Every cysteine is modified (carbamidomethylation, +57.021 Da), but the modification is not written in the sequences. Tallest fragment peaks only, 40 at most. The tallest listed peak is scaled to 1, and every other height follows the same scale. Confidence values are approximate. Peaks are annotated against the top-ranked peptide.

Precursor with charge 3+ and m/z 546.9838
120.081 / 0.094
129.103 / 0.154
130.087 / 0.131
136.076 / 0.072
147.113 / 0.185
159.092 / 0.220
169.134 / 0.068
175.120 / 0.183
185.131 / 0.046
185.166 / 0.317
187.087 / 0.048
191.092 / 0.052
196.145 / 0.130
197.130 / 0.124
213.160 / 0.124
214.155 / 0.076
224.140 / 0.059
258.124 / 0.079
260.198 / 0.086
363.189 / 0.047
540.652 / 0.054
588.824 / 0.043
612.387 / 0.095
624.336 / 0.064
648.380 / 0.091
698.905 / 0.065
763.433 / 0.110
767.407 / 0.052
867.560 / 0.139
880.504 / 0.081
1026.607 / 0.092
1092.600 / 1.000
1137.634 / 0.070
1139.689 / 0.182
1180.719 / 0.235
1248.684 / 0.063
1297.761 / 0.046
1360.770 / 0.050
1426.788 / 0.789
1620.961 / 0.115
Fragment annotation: 175.120 (y1+), 185.166 (a2+), 213.160 (b2+), 612.387 (y6+), 648.380 (y12++), 763.433 (y14++), 867.560 (y8+), 1180.719 (y11+), 1426.788 (y13+)
Ranked matches:
1) LVMDVVDRVPGLAVR	firm, 99%
PTMs: none
Theoretical neutral mass: 1637.9287 Da
Bond coverage: 7 of 14
Protein: Probable phosphoketolase (xfp, A0ABY3YVD1)
Protein positions: 739-753
Organism: Streptomyces rimosus
Observed mass: 1637.930 Da

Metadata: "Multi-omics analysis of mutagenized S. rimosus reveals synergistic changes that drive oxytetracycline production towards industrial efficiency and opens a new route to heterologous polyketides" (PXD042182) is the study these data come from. Source species: Streptomyces rimosus subsp. rimosus. Conditions of this sample: material: cells. Digested with trypsin. Instrument: Q Exactive HF. Where isotope peaks gave a fragment's charge, it was converted to its singly charged m/z.